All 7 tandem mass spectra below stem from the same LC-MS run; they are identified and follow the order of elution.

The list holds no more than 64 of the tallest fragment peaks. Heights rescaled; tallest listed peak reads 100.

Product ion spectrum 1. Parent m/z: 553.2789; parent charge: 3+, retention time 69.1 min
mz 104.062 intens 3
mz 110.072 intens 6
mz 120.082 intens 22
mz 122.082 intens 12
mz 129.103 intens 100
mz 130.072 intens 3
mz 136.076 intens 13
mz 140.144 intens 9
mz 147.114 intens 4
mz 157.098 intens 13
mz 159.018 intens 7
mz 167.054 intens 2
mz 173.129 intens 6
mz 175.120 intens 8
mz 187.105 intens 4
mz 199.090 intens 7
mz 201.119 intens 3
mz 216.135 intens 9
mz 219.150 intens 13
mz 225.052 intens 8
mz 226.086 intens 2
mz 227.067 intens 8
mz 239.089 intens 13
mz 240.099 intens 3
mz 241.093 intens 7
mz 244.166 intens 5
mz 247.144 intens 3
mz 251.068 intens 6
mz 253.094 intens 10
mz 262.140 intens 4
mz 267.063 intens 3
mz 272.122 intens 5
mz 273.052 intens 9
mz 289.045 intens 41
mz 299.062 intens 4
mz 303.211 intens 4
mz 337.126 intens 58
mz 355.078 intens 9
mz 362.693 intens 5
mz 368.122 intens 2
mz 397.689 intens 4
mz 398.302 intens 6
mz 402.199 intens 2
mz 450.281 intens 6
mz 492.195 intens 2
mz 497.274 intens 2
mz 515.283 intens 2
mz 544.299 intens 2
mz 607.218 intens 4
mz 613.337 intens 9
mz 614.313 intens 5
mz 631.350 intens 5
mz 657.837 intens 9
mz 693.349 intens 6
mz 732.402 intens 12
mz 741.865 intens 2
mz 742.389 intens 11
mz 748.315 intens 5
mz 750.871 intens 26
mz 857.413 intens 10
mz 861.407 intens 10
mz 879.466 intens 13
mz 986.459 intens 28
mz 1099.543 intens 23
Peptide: GVDASKIEDEYFKR selected as M+1 (firm, 99%)
Bonds covered: 12 of 13
Annotation:
- y1, 175.120
- y2, 303.211
- y3, 450.281
- y4, 613.337
- y5, 742.389
- y6, 857.413
- y7, 986.459
- y8, 1099.543
- y9^2+, 614.313
- y10^2+, 657.837
- y11^2+, 693.349
- y12^2+, 750.871
- b2, 157.098
- b3, 272.122
- b13^2+, 741.865
- y5-18^2+, 362.693
- a2, 129.103
- internal SK, 216.135
- internal DASK, 402.199
- Imm-F, 120.082
- Imm-Y, 136.076

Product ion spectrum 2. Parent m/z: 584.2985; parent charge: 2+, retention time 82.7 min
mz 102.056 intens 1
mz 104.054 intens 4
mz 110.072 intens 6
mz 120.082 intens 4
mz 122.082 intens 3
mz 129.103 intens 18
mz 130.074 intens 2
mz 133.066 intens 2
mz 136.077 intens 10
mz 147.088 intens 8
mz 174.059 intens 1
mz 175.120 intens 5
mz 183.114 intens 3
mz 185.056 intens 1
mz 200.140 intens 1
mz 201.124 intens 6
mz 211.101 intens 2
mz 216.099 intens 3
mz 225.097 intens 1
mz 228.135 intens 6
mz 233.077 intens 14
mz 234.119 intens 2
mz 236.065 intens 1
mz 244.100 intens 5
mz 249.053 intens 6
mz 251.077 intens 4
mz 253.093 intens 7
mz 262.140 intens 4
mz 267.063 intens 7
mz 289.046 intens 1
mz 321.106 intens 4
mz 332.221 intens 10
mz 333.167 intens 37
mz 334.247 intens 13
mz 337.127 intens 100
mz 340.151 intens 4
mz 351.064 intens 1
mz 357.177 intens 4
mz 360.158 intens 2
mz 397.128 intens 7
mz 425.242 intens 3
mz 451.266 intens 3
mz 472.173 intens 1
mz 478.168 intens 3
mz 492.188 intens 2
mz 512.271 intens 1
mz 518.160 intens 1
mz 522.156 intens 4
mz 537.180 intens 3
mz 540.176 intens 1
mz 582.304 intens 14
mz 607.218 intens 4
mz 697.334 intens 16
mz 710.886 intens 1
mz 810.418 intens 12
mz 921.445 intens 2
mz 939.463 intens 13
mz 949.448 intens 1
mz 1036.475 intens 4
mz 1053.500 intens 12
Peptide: INELDMIYR selected as M+1 (firm, 99%)
Bonds covered: 7 of 8
Annotation:
- y1, 175.120
- y3, 451.266
- y4, 582.304
- y5, 697.334
- y6, 810.418
- y7, 939.463
- y8, 1053.500
- b2, 228.135
- b3, 357.177
- y7-18, 921.445
- y8-17, 1036.475
- b3-17, 340.151
- a2, 200.140
- internal LDM, 360.158
- Imm-E, 102.056
- Imm-M, 104.054
- Imm-Y, 136.077

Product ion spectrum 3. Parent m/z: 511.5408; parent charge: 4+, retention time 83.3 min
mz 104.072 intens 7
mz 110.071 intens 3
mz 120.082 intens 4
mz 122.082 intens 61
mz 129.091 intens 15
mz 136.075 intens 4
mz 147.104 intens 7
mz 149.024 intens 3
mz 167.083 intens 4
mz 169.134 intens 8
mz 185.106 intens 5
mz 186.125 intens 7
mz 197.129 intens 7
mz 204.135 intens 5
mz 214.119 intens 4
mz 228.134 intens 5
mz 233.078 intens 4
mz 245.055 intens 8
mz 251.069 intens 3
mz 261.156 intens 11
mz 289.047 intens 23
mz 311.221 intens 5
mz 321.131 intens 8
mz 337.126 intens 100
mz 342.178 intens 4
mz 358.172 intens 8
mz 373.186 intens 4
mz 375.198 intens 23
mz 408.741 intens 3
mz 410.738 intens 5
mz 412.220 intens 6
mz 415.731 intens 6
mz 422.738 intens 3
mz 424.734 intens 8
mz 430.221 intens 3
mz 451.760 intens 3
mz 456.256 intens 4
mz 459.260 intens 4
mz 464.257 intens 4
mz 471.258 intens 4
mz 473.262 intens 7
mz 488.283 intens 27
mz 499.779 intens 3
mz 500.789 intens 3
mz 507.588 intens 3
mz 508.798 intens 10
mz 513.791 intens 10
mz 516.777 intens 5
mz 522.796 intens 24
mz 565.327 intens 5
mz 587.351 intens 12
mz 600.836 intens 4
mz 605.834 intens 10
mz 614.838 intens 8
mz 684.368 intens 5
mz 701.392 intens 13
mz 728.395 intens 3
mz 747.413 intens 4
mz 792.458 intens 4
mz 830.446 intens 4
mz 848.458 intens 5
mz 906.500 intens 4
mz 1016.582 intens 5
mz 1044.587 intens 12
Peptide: RTDKFVTPVPSLNVINGGK selected as M+1 (firm, 99%)
Bonds covered: 12 of 18
Annotation:
- y2, 204.135
- y3, 261.156
- y4, 375.198
- y5, 488.283
- y6, 587.351
- y7, 701.392
- y10^2+, 499.779
- b3, 373.186
- b6, 747.413
- b7, 848.458
- b7^2+, 424.734
- b8^2+, 473.262
- b9, 1044.587
- b9^2+, 522.796
- b11^2+, 614.838
- b13^2+, 728.395
- y2-18, 186.125
- y4-17, 358.172
- y5-17, 471.258
- y7-17, 684.368
- b7-18, 830.446
- b7-18^2+, 415.731
- b8-18^2+, 464.257
- b9-18^2+, 513.791
- b11-18^2+, 605.834
- a9, 1016.582
- internal INGG, 342.178
- internal PSLN, 412.220
- Imm-F, 120.082

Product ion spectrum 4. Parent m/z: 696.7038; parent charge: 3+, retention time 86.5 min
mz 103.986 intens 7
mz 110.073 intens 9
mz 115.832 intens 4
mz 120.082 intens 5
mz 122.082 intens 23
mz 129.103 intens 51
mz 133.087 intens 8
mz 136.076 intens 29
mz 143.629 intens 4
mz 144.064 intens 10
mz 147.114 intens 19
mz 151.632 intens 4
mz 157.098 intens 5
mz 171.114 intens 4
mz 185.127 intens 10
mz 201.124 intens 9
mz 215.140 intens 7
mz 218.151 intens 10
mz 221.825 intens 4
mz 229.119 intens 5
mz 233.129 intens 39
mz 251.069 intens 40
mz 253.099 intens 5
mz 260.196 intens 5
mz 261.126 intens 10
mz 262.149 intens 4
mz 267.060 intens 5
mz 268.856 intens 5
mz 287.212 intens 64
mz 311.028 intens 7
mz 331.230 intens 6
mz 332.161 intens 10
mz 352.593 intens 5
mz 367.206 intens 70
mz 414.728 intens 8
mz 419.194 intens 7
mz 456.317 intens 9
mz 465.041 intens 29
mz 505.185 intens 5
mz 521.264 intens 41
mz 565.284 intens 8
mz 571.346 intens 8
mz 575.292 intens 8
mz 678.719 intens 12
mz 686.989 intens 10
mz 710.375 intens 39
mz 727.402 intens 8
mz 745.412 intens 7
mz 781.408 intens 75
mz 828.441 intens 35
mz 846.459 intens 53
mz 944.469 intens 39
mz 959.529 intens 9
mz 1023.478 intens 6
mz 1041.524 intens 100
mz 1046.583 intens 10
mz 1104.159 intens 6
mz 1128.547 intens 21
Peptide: KTLIDSSTISPYASYELAK selected as M+1 (firm, 99%)
Bonds covered: 12 of 18
Annotation:
- y1, 147.114
- y2, 218.151
- y3, 331.230
- y6, 710.375
- y7, 781.408
- y8, 944.469
- y9, 1041.524
- y9^2+, 521.264
- y10, 1128.547
- b4, 456.317
- b5, 571.346
- b7, 745.412
- b8, 846.459
- b9, 959.529
- b10, 1046.583
- y1-18, 129.103
- y2-17, 201.124
- b7-18, 727.402
- b8-18, 828.441
- b8-18^2+, 414.728
- internal LA, 185.127
- internal TL, 215.140
- internal ID, 229.119
- internal PYA, 332.161
- internal SPYA, 419.194
- Imm-Y, 136.076

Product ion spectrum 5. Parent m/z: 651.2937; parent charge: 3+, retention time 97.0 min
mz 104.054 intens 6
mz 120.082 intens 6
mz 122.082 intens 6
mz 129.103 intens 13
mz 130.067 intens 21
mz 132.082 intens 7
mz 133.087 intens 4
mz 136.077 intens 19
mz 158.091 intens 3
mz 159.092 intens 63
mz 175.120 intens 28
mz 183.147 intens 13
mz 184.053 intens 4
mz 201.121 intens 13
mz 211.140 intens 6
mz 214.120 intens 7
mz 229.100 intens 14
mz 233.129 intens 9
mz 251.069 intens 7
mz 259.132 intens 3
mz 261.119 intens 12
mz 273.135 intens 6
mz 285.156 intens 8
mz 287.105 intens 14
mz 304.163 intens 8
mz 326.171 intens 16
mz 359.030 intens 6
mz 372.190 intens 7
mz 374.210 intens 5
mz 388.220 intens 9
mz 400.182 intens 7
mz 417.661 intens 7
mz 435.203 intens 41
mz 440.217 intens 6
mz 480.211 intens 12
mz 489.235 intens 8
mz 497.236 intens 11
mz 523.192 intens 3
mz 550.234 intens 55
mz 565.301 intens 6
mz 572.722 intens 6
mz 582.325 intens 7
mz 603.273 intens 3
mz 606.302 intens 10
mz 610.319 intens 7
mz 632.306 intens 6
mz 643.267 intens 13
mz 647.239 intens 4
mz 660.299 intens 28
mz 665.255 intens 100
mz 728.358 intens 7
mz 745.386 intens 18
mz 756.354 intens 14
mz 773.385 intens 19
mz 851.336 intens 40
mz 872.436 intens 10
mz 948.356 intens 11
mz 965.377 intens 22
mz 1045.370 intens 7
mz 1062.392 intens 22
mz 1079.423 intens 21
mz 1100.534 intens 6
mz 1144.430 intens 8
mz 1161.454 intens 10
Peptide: YPIDNGIVNNWDDMER selected as M+1 (firm, 99%)
Bonds covered: 14 of 15
Annotation:
- y1, 175.120
- y2, 304.163
- y3, 435.203
- y4, 550.234
- y5, 665.255
- y6, 851.336
- y7, 965.377
- y8, 1079.423
- b2, 261.119
- b3, 374.210
- b4, 489.235
- b5, 603.273
- b6, 660.299
- b7, 773.385
- b10, 1100.534
- y1-17, 158.091
- y5-18, 647.239
- y6-17^2+, 417.661
- y7-17, 948.356
- y8-17, 1062.392
- y9-17, 1161.454
- b6-17, 643.267
- b7-17, 756.354
- a2, 233.129
- a6, 632.306
- a7, 745.386
- internal VN, 214.120
- internal NGI, 285.156
- internal PID, 326.171
- internal IDNG, 400.182
- internal PIDN, 440.217
- internal PIDNG, 497.236
- internal PIDNGI, 610.319
- Imm-M, 104.054
- Imm-Y, 136.077
- Imm-W, 159.092

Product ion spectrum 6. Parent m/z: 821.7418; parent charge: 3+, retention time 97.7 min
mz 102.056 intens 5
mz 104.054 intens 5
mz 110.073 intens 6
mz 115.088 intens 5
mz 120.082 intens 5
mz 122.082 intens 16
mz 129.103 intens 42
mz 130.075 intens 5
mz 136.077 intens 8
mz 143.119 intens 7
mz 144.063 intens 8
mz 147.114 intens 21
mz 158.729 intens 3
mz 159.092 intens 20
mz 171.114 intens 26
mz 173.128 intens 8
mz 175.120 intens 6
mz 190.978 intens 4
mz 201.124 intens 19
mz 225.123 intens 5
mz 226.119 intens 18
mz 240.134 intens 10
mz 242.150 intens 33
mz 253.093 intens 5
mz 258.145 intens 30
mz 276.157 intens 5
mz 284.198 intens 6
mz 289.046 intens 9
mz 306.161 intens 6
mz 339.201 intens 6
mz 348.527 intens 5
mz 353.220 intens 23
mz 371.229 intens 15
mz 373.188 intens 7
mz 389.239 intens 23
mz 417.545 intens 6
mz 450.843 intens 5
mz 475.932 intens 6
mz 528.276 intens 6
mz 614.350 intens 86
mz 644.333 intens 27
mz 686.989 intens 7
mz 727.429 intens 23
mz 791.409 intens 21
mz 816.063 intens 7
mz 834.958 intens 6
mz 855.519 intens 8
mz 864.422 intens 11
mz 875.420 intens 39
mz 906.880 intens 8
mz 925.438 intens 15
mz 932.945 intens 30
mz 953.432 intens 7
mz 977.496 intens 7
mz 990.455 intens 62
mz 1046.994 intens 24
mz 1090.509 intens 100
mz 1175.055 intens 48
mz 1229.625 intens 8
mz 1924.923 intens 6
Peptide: LGLSIDDAGIEEEDEKLPQLEK, carrying a sodium ion in place of a proton (+21.982 Da) at an undetermined site (good, 90%)
Annotation:
- y1, 147.114
- y2, 276.157
- y3, 389.239
- y5, 614.350
- y6, 727.429
- y7, 855.519
- y16^2+, 932.945
- y17^2+, 990.455
- y18^2+, 1046.994
- y19^2+, 1090.509
- b2, 171.114
- b3, 284.198
- b4, 371.229
- b9, 864.422
- b10, 977.496
- b17^2+, 925.438
- y1-18, 129.103
- y2-18, 258.145
- y13-18^2+, 791.409
- b4-18, 353.220
- a2, 143.119
- p-17^3+, 816.063
- internal LS-28, 173.128
- internal LS, 201.124
- internal PQ, 226.119
- internal QL, 242.150
- internal LPQ, 339.201
- Imm-E, 102.056

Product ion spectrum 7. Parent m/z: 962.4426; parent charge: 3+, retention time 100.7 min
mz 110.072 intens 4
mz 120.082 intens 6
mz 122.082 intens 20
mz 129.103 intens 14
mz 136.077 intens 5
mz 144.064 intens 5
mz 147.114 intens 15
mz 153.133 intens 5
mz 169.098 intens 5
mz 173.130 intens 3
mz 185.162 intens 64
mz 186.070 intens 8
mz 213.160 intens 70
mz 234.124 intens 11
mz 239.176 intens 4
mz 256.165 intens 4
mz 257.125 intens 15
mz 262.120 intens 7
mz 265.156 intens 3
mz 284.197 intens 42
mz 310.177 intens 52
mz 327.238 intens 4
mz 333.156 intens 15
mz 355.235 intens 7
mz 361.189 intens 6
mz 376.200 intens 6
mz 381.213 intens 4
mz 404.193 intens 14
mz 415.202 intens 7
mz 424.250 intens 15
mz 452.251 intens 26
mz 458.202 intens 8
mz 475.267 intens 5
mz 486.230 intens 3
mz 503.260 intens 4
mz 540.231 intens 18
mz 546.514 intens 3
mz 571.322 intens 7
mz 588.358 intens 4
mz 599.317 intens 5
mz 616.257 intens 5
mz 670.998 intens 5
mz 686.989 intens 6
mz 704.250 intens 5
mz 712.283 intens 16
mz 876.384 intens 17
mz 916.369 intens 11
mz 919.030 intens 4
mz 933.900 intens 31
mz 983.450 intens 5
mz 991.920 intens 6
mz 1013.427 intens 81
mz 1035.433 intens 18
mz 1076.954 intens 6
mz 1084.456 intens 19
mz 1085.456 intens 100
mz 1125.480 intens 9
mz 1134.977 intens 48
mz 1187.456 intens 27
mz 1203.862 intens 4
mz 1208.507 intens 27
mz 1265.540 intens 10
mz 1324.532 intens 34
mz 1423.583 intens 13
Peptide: VLAANFVTSDDGTGIVHCAPGFGDDDYK selected as M+1 (firm, 98%)
Bonds covered: 18 of 27
Annotation:
- y1, 147.114
- y2, 310.177
- y4, 540.231
- y6, 712.283
- y8, 916.369
- y9, 1013.427
- y10, 1084.456
- y11, 1187.456
- y12, 1324.532
- y13, 1423.583
- y17^2+, 876.384
- y18^2+, 933.900
- y21^2+, 1085.456
- y22^2+, 1134.977
- y23^2+, 1208.507
- y24^2+, 1265.540
- b2, 213.160
- b3, 284.197
- b4, 355.235
- y1-18, 129.103
- y21-17^2+, 1076.954
- b5-17, 452.251
- b6-17, 599.317
- a2, 185.162
- a4, 327.238
- internal AP, 169.098
- internal NF-28, 234.124
- internal LAA, 256.165
- internal AAN, 257.125
- internal NF, 262.120
- internal ANF, 333.156
- internal NFV, 361.189
- internal AANF, 404.193
- Imm-H, 110.072
- Imm-F, 120.082
- Imm-Y, 136.077

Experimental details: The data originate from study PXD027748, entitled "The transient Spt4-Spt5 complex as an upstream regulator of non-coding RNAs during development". Taxonomy: Paramecium tetraurelia. The study examines the role of the Spt4-Spt5 elongation complex in germline non-coding transcription during meiosis in Paramecium tetraurelia. Cells expressing 3xFLAG-tagged Spt4mB or Spt5m, and control cells, were harvested at the start of the sexual cycle, and anti-FLAG pull-downs were analysed by mass spectrometry to identify interacting proteins. Anti-FLAG M2 agarose immunoprecipitation from whole-cell lysates, glycine or 3xFLAG peptide elution; TCEP reduction, MMTS blocking, trypsin digestion; nanoACQUITY RP-18 nano-LC, 160 min ACN gradient, Q Exactive data-dependent MS/MS. Recorded for this sample: material: whole-cell extract; time: beginning of sexual cycle (meiosis); medium: WGP medium, then starved; extract: anti-FLAG immunoprecipitate. Digestion: trypsin. Note that the instrument was Q Exactive.